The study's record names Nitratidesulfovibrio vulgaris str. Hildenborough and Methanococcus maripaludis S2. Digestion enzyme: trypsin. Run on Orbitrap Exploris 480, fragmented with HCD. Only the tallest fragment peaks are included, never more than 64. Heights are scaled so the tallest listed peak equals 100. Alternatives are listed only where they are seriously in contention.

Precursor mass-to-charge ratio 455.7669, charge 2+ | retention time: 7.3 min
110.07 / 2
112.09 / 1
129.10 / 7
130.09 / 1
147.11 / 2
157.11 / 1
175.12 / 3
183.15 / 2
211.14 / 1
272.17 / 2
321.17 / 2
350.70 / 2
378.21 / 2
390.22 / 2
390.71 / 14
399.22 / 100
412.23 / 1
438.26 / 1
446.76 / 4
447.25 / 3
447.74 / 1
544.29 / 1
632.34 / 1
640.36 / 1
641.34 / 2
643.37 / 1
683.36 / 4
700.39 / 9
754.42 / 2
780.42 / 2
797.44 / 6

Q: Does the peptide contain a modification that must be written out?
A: None to report.

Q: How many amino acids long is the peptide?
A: 9 amino acid residues.

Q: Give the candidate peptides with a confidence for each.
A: IPGGGTRPR (99%)

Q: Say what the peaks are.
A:
ion	m/z
Imm-R-NH3	112.09
y1-H2O	157.11
y1	175.12
a2	183.15
b2	211.14
y2	272.17
y7²⁺	350.70
y8-H2O²⁺	390.22
y8-NH3²⁺	390.71
y8²⁺	399.22
p-H2O²⁺	446.76
p-NH3²⁺	447.25
y6	643.37
y7-NH3	683.36
y7	700.39
y8-NH3	780.42
y8	797.44

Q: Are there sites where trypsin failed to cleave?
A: It has none.

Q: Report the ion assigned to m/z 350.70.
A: mz=350.70; ion=y7²⁺; description=the last 7 residues (GGGTRPR), charge 2+

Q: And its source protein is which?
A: Methyl-accepting chemotaxis protein (DVU_1962, Q72AN0, Nitratidesulfovibrio vulgaris), residues 667 to 675.